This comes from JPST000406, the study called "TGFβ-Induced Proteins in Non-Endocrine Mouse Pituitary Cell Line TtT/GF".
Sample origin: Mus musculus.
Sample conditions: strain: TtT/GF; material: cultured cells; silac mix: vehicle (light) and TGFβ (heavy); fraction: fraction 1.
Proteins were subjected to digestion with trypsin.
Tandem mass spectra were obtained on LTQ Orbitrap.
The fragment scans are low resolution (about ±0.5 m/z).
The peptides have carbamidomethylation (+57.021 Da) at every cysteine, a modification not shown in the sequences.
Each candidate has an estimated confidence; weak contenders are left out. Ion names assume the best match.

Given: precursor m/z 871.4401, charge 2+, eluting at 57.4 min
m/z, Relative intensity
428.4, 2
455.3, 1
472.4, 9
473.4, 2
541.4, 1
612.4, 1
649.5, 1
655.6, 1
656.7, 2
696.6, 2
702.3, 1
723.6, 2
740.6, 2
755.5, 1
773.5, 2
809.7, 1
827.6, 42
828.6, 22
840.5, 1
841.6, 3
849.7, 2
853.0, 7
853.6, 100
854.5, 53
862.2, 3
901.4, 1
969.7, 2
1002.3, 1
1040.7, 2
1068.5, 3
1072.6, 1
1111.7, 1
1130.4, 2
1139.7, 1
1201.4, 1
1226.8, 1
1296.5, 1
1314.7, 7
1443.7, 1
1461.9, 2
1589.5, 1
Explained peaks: 428.4 y3+; 841.6 y7+; 969.7 y8+; 1040.7 y9+; 1314.7 b13+
Best hit: DADLTDAAQTQALFQK(+6) [fairly confident]
Modifications: a heavy SILAC label on K16
Molecular formula: C68[13C]6H118N20O28
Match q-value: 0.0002
Protein: GDP-L-fucose synthase (Gfus, P23591)
Residues: 45-60
Species: Mus musculus
Residues whose order the peaks leave open: D1-A7, T10-L13, F14-K16